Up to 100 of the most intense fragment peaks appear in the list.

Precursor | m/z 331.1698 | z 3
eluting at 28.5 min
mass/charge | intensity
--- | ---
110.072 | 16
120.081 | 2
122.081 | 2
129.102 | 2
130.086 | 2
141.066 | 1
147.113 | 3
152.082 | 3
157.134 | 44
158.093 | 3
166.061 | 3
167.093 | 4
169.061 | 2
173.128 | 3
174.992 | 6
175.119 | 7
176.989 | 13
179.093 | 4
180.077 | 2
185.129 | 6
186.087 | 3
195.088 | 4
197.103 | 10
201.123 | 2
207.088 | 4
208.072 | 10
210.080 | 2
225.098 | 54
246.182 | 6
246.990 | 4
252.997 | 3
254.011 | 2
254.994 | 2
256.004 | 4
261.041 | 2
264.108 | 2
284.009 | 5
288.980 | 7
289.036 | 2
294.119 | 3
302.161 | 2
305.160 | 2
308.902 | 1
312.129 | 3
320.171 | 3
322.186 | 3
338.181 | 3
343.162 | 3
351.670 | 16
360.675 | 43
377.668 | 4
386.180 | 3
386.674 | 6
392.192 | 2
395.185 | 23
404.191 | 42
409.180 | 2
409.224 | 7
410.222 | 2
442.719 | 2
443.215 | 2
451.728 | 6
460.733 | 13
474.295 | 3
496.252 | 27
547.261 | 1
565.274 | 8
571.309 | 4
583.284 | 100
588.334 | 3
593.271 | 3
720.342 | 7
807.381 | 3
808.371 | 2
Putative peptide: ALSHSSSFR
Match confidence: confident
Modifications: none
Theoretical neutral mass: 990.4883 Da
Mass error: -0.7 ppm
Backbone bonds with an ion: 7 of 8
Order not shown by the fragments: H4-S5
Fragment annotation:
- 110.072: imm(H)
- 120.081: imm(F)
- 157.134: a2
- 158.093: y1-NH3
- 173.128: internal LS-CO
- 175.119: y1
- 185.129: b2
- 197.103: internal SH-CO
- 201.123: internal LS
- 207.088: internal SH-H2O
- 225.098: internal SH
- 294.119: internal SHS-H2O
- 305.160: y2-NH3
- 312.129: internal SHS
- 320.171: internal LSH-H2O
- 322.186: y2
- 338.181: internal LSH
- 351.670: y6-H2O++
- 360.675: y6++
- 392.192: y3-NH3
- 395.185: y7-H2O++
- 404.191: y7++
- 451.728: y8-H2O++
- 460.733: y8++
- 496.252: b5
- 565.274: b6-H2O
- 583.284: b6
- 720.342: y6
- 807.381: y7

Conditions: Taxonomy: Homo sapiens. Digestion protease: trypsin. Method used for fragmentation: HCD.